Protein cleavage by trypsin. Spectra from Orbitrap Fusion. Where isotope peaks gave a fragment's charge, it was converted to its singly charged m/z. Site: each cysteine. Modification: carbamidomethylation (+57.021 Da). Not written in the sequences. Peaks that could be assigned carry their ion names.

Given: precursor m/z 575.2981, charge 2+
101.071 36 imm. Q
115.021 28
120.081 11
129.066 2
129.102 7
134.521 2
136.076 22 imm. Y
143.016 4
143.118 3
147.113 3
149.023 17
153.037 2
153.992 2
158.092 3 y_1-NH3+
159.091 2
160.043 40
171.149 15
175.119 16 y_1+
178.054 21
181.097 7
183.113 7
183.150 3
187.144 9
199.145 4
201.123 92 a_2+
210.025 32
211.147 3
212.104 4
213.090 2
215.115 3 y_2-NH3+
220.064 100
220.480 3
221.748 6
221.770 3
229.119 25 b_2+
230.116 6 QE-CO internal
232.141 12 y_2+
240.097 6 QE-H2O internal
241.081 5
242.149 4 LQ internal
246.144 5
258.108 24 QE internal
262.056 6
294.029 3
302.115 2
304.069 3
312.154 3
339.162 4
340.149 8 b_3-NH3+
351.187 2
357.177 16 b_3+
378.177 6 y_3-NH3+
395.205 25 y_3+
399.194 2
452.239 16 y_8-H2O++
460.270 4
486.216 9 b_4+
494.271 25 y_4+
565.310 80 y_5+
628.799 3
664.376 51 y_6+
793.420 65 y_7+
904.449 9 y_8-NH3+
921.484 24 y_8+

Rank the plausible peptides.
- DLQEVAVYGR: firm

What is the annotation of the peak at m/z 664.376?
Peak m/z 664.376 -> y_6+: the last 6 residues (VAVYGR), charge 1+.

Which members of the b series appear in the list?
b2, b3 and b4.

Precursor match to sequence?
We calculate m/z 575.2986, so the error is -0.8 ppm.

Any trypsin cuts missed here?
No missed sites.